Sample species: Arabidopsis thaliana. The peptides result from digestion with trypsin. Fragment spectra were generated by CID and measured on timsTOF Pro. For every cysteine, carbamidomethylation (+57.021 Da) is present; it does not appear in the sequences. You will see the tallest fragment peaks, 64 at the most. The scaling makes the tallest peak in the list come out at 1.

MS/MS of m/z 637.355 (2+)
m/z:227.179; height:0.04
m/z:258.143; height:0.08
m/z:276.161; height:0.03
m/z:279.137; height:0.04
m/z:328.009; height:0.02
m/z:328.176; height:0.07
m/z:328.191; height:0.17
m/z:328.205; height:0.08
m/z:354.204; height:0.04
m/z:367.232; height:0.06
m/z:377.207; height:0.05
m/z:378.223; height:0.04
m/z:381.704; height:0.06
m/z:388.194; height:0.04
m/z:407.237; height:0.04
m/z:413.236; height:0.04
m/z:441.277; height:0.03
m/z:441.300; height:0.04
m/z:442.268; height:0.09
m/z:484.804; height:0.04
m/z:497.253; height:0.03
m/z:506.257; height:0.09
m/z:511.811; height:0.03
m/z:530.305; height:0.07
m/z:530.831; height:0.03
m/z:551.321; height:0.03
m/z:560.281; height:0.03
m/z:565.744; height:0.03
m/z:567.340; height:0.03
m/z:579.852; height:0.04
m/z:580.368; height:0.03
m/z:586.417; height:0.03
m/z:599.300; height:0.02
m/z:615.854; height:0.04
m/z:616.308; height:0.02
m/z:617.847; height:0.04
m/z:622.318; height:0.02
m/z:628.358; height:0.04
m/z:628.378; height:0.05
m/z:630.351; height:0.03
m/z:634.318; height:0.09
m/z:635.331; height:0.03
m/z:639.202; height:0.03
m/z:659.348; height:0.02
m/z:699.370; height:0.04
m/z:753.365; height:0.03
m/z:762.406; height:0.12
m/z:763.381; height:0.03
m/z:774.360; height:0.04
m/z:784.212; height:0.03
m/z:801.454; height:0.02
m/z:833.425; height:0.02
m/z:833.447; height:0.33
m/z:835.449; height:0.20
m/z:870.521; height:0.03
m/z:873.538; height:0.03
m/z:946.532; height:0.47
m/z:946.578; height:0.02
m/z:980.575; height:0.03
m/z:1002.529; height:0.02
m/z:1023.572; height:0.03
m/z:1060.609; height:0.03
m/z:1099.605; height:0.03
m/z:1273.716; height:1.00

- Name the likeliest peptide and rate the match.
  1. DVLLAKQETEK, probability 99%

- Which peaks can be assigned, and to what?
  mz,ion
258.143,y2-H2O
276.161,y2
328.191,b3
328.205,int AKQ
377.207,y3
381.704,y6 2+
441.277,b4
506.257,y4
530.305,y9 2+
579.852,y10 2+
616.308,y5-H2O
628.358,prec-H2O 2+
634.318,y5
762.406,y6
833.447,y7
946.532,y8
1273.716,prec

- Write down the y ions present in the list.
  y2, y3, y4, y5, y6, y7, y8, y9 and y10.

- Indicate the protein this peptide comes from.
  PEARLI 4 protein (pEARLI 4, Q39177), residues 678 to 688; the same sequence is also encoded elsewhere (other genes: 1).